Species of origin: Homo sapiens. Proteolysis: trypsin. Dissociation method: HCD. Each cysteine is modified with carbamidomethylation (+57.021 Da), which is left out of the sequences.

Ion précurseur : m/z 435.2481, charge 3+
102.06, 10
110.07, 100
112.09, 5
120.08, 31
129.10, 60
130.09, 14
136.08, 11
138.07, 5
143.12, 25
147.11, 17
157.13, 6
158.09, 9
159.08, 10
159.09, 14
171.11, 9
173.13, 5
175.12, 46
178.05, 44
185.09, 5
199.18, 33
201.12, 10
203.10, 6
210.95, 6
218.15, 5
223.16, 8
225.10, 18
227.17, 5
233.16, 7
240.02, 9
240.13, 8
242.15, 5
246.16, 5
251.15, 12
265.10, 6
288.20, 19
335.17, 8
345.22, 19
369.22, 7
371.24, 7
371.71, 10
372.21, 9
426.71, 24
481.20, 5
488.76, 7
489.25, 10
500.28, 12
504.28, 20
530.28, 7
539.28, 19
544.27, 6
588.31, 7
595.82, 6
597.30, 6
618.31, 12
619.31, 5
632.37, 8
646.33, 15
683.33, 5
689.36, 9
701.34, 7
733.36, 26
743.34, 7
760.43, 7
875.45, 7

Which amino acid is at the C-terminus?
R, that is, arginine.

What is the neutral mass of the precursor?
It comes to 1302.722 Da, via (m/z − 1.00728) × 3.

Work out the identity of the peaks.
ion	m/z
y1 +R	175.12
y2 +I	288.20
y4 +SE	504.28
y5 +K	632.37
y6 +Q	760.43
y7 +D	875.45
y8(2+) +T	488.76
y9(2+) +T	539.28
y10(2+) +L	595.82
b2 +LL	227.17
y1-17	158.09
y6-18(2+)	371.71
y6-17(2+)	372.21
y9-18(2+)	530.28
a2	199.18
E immonium	102.06
R-17 immonium	112.09

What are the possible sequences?
LLTTDQKSEIR
Est. probability: 0.99
Next best: -

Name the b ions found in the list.
b2.